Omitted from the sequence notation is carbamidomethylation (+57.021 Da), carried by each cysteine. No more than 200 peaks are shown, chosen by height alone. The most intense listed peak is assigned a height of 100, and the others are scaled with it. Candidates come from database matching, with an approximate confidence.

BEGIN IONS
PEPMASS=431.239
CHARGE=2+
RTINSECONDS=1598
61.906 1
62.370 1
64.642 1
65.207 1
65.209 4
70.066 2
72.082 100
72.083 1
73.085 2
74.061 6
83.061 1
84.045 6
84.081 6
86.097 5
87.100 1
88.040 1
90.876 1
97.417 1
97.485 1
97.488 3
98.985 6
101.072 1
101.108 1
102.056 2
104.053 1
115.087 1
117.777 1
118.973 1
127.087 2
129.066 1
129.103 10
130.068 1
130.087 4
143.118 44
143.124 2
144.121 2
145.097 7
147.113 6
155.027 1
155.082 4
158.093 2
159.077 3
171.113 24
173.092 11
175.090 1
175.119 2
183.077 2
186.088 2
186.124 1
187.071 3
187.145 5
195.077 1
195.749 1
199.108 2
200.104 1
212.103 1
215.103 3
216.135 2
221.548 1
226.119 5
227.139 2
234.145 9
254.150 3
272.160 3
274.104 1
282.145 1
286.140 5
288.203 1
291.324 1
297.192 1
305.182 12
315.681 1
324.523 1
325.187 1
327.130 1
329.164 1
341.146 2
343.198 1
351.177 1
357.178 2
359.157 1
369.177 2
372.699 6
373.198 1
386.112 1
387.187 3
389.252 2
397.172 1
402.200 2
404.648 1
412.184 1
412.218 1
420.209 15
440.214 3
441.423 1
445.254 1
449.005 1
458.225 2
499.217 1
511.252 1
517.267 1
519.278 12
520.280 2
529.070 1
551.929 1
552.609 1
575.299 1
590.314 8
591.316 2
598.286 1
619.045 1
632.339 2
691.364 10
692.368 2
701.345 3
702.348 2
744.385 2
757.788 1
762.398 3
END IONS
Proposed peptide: VATAVDASK
Reliability: firm, 99%
Not ruled out: -
Mods: none
Chemical formula: C36H64N10O14
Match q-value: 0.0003
Measured neutral mass: 860.463 Da
Assignments: 72.082 = immonium V | 73.085 = immonium V 13C | 74.061 = immonium T | 84.081 = immonium K-NH3 | 88.040 = immonium D | 101.108 = immonium K | 129.103 = y1-H2O | 130.087 = y1-NH3 | 143.118 = a2 | 144.121 = a2 13C | 145.097 = int AT-CO | 147.113 = y1 | 155.082 = int AT-H2O | 159.077 = int AS | 171.113 = b2 | 173.092 = int AT | 187.071 = int DA | 215.103 = int VD | 216.135 = y2-H2O | 234.145 = y2 | 254.150 = b3-H2O | 272.160 = b3 | 274.104 = int DAS | 286.140 = int AVD | 305.182 = y3 | 325.187 = b4-H2O | 343.198 = b4 | 357.178 = int AVDA | 372.699 = y8-H2O 2+ | 373.198 = y8-H2O 2+ 13C | 387.187 = int TAVD | 402.200 = y4-H2O | 420.209 = y4 | 519.278 = y5 | 520.280 = y5 13C | 590.314 = y6 | 591.316 = y6 13C | 691.364 = y7 | 692.368 = y7 13C | 744.385 = y8-H2O | 762.398 = y8

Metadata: Recorded for this sample: organism: Montipora capitata; material: coral tissue and skeletal matrix. Proteins were proteolysed with trypsin. Data were collected with HCD fragmentation on Q Exactive.